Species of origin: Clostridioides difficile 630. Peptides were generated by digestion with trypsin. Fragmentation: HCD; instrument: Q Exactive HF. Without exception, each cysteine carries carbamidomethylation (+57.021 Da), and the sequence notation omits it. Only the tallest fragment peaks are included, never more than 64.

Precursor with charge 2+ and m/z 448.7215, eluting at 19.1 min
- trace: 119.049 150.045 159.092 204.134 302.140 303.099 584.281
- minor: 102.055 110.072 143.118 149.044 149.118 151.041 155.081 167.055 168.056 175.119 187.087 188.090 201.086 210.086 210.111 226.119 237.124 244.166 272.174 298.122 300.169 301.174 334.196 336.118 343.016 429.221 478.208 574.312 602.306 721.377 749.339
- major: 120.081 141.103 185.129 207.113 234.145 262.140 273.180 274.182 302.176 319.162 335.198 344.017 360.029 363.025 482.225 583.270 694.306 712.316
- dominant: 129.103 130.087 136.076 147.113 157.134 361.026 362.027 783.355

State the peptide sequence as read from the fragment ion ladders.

The precursor at m/z 448.7215, charge 2+, has a neutral mass of 895.428 Da.

y series, C-terminal end first, starting from the mass of water plus a proton (19.018):
y1 147.113: +128.095 = K
y2 262.140: +115.027 = D
y3 319.162: +57.022 = G
y4 482.225: +163.063 = Y
y5 583.270: +101.045 = T
y6 712.316: +129.046 = E
y7 783.355: +71.039 = A
What is left from the last y ion to MH+: 113.08 = L/I

The spectrum is assigned to LAETYGDK, calculated mass 895.429 Da. Note that the steps do not separate L from I.

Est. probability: 0.99
Fragment assignments:
* 147.113 = y1
* 262.140 = y2
* 319.162 = y3
* 482.225 = y4
* 583.270 = y5
* 712.316 = y6
* 783.355 = y7
* 185.129 = b2
* 129.103 = y1-18
* 130.087 = y1-17
* 694.306 = y6-18
* 157.134 = a2
* 201.086 = AE internal
* 336.118 = YGD internal
* 102.055 = Imm-E
* 136.076 = Imm-Y